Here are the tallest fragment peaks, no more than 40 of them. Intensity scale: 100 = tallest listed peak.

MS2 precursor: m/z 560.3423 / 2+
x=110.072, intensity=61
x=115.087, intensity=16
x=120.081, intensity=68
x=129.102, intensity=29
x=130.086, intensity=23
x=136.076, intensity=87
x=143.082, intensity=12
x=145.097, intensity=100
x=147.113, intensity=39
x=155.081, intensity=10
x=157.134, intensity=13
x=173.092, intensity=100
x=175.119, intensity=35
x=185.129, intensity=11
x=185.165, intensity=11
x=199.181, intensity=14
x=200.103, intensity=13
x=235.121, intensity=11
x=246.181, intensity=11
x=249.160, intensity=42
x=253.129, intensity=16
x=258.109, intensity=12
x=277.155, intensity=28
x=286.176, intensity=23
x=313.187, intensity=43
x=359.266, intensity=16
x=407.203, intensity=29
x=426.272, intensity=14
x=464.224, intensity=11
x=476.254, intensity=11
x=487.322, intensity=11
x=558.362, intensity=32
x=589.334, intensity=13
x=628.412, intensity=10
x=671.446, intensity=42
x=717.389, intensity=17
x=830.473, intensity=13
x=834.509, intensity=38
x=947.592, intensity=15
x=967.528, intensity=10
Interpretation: TALYLAQLVK
Confidence: firm, 99%
PTMs: none
Monoisotopic mass: 1118.6699 Da
Mass error: +0.1 ppm
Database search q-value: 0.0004
Observed mass: 1118.670 Da
Order taken from the database: T1-A2
Fragment assignments: 173.09 = b2+ | 145.10 = a2+ | 136.08 = imm(Y) | 313.19 = LAQ internal | 671.45 = y6+ | 249.16 = LY-CO internal | 147.11 = y1+ | 834.51 = y7+ | 558.36 = y5+ | 129.10 = y1-H2O+ | 277.16 = LY internal | 286.18 = b3+ | 130.09 = y1-NH3+ | 359.27 = y3+ | 947.59 = y8+ | 426.27 = LAQL internal | 200.10 = AQ internal | 157.13 = AL-CO internal | 185.13 = AL internal | 246.18 = y2+ | 487.32 = y4+ | 476.25 = YLAQ internal | 155.08 = b2-H2O+

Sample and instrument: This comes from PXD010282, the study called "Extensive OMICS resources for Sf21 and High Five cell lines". Species in the dataset: Spodoptera frugiperda and Trichoplusia ni. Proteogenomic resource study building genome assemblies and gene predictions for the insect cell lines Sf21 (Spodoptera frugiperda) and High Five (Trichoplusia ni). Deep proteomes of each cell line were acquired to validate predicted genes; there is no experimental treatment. The protease here was trypsin. The software merged each recognised isotope cluster into one peak at charge 1.